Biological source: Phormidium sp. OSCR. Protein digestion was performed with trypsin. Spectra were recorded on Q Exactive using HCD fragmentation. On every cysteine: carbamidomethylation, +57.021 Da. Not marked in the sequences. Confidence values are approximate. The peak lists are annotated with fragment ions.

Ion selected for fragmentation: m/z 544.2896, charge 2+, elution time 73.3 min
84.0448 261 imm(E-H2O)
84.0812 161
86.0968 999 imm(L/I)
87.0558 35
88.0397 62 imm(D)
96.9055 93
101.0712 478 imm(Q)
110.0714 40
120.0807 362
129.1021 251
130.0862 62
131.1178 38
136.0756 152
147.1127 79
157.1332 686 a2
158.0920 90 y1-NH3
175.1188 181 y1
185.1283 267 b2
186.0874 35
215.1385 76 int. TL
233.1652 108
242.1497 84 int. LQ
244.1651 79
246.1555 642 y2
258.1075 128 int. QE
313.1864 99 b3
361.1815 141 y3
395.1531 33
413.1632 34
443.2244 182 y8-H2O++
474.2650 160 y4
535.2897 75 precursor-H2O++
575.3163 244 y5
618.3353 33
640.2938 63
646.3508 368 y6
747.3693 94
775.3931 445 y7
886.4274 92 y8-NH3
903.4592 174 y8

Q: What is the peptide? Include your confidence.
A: ALQEATLDAR [0.99]

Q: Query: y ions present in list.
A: y1, y2, y3, y4, y5, y6, y7 and y8.

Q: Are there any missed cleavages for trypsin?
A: No, none.

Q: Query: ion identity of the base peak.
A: For m/z 86.0968, the assignment is imm(L/I): the immonium ion of leucine or isoleucine.